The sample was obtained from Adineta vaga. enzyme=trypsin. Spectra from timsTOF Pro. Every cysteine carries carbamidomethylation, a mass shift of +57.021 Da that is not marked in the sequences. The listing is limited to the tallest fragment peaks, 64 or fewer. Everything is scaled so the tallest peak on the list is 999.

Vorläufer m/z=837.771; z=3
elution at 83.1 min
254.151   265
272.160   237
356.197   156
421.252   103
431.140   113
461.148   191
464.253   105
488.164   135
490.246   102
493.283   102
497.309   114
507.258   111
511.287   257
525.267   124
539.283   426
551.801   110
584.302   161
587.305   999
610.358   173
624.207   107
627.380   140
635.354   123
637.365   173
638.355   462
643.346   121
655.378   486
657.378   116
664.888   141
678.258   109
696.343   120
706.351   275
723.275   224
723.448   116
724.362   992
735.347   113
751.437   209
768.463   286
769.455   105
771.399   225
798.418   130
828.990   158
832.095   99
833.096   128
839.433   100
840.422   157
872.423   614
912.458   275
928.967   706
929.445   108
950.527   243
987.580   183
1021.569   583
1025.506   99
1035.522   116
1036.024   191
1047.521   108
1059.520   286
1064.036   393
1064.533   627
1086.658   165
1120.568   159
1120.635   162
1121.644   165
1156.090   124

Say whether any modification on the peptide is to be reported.
None.

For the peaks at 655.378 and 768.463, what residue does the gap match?
Gap 113.085: leucine or isoleucine (L/I), residue mass 113.084.

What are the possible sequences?
LSALGNVIACNDYVALIHPDLDK
Certainty: 99%
Alternative assignments: -

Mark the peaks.
- y4, 490.25
- y5, 587.31
- y6, 724.36
- y8, 950.53
- y9, 1021.57
- y9^2, 511.29
- y10, 1120.64
- y15^2, 872.42
- y16^2, 928.97
- y18^2, 1035.52
- y19^2, 1064.04
- y20^2, 1120.57
- y21^2, 1156.09
- b3, 272.16
- b7, 655.38
- b8, 768.46
- y6-H2O, 706.35
- b3-H2O, 254.15
- b6-NH3, 539.28
- b7-H2O, 637.37
- b7-NH3, 638.36
- b8-NH3, 751.44
- a7, 627.38
- precursor-NH3^3, 832.10
- int(ACND), 461.15
- y18^2 13C, 1036.02
- y19^2 13C, 1064.53
- y10 13C, 1121.64

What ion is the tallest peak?
The peak at m/z 587.305 is y5: the last 5 residues (PDLDK), charge 1+.

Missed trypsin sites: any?
Missed cleavages: none.

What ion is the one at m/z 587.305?
Assignment for m/z 587.305: y5, i.e. the last 5 residues (PDLDK), charge 1+.